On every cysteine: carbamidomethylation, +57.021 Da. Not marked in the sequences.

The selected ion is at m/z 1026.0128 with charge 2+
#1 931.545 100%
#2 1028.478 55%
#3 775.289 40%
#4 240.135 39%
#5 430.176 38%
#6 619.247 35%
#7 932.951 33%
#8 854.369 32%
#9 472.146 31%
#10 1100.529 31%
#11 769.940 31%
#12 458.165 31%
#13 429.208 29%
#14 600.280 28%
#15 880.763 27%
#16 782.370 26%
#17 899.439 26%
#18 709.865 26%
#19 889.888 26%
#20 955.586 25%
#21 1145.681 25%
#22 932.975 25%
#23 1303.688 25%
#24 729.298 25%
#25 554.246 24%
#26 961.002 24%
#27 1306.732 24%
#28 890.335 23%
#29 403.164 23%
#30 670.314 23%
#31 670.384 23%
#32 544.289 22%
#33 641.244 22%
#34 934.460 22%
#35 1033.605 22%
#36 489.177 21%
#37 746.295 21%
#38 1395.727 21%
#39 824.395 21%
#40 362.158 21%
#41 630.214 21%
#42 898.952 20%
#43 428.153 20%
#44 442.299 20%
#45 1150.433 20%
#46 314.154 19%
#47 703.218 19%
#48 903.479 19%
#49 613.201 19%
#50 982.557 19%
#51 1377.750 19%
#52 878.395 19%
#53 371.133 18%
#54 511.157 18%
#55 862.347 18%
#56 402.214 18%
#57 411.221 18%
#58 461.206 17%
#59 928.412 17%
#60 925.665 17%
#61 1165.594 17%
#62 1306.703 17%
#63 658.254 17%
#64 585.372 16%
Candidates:
1) VSAGNDMACLTTDLLTALGK [60%]
Peaks accounted for:
931.545 y9
1145.681 y11
932.951 y18++
429.208 b5
585.372 y6-NH3
240.135 b3-H2O
658.254 b7-NH3
729.298 b8-NH3

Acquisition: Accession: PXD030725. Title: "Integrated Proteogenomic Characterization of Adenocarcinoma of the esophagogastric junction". The sample is from Homo sapiens. Conditions of this sample: material: esophagogastric junction tissue. The digest was prepared with trypsin. The instrument was autoflex.